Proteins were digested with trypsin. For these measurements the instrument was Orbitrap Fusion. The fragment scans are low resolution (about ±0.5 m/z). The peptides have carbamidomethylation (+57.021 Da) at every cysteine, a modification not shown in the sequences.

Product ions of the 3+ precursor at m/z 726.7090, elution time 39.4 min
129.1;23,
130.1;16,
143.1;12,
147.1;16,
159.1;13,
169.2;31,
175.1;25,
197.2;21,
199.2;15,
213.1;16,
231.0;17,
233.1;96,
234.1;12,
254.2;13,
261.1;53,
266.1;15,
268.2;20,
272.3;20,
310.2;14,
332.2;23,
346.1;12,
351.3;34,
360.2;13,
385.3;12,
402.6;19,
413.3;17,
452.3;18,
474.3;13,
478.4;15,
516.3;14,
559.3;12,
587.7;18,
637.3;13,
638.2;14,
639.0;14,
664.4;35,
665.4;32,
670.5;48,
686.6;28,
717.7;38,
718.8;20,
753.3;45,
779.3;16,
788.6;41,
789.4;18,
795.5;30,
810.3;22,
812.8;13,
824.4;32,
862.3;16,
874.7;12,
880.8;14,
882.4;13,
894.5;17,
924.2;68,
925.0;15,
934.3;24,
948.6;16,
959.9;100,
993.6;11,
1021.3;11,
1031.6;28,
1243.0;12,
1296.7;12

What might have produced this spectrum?
M(+15.99)LASIAAAHGAHHVETLTGFK
Probability correct: 0.99

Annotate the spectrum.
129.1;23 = y1-H2O,
130.1;16 = ?,
143.1;12 = ?,
147.1;16 = y1,
159.1;13 = ?,
169.2;31 = ?,
175.1;25 = ?,
197.2;21 = ?,
199.2;15 = ?,
213.1;16 = ?,
231.0;17 = ?,
233.1;96 = a2,
234.1;12 = ?,
254.2;13 = ?,
261.1;53 = b2,
266.1;15 = ?,
268.2;20 = ?,
272.3;20 = ?,
310.2;14 = ?,
332.2;23 = b3,
346.1;12 = ?,
351.3;34 = y3,
360.2;13 = ?,
385.3;12 = ?,
402.6;19 = ?,
413.3;17 = ?,
452.3;18 = y4,
474.3;13 = ?,
478.4;15 = ?,
516.3;14 = y9^2,
559.3;12 = ?,
587.7;18 = ?,
637.3;13 = ?,
638.2;14 = ?,
639.0;14 = ?,
664.4;35 = ?,
665.4;32 = ?,
670.5;48 = ?,
686.6;28 = ?,
717.7;38 = y13^2,
718.8;20 = ?,
753.3;45 = y14^2,
779.3;16 = ?,
788.6;41 = y15^2,
789.4;18 = ?,
795.5;30 = y7,
810.3;22 = ?,
812.8;13 = ?,
824.4;32 = y16^2,
862.3;16 = ?,
874.7;12 = ?,
880.8;14 = y17^2,
882.4;13 = b9,
894.5;17 = y8,
924.2;68 = y18^2,
925.0;15 = ?,
934.3;24 = ?,
948.6;16 = ?,
959.9;100 = y19^2,
993.6;11 = ?,
1021.3;11 = ?,
1031.6;28 = y9,
1243.0;12 = ?,
1296.7;12 = y12

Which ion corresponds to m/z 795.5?
At m/z 795.5: y7, corresponding to the last 7 residues (ETLTGFK), charge 1+.

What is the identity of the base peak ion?
m/z: 959.9 | Ion: y19^2 | Description: the last 19 residues (ASIAAAHGAHHVETLTGFK), charge 2+